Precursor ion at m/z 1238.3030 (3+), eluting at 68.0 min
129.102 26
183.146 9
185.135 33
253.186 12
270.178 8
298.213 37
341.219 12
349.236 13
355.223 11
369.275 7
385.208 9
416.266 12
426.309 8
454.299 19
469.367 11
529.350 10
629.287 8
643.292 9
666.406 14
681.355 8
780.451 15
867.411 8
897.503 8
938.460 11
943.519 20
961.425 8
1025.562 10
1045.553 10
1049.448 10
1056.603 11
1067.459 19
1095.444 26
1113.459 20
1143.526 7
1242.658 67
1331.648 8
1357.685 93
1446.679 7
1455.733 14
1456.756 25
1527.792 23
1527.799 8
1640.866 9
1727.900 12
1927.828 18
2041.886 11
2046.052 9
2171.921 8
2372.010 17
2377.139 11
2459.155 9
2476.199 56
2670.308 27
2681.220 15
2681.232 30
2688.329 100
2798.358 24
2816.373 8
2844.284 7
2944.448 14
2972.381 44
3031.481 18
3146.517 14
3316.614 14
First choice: LAIVGLDSGAQPITSEDGNFSLAVN(deam)GEIYNHIQLR
P(correct): 99%
Other possibilities: none in contention
Mods: deamidation on N25
Calculated mass: 3711.8744 Da
Precursor error: +3.4 ppm
Matched intensity: 56%
Cleavages seen: 22 of 34
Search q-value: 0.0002
Assigned peaks: 2688.329 -> y24, 1357.685 -> y11, 1242.658 -> y10, 298.213 -> b3, 2670.308 -> y24-18, 1456.756 -> y12, 2798.358 -> y25-18, 1527.792 -> y13, 943.519 -> y7, 454.299 -> b5, 3031.481 -> y28, 780.451 -> y6, 3316.614 -> y31, 2944.448 -> y27, 3146.517 -> y29, 666.406 -> y5, 341.219 -> AIVG internal, 416.266 -> y3, 1727.900 -> y15, 1056.603 -> y8, 2377.139 -> y21, 1025.562 -> b11, 529.350 -> y4, 385.208 -> VGLD internal, 1640.866 -> y14, 2046.052 -> y18, 643.292 -> PITSED internal, 897.503 -> b10, 426.309 -> a5, 2816.373 -> y25

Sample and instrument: The sample was digested using trypsin.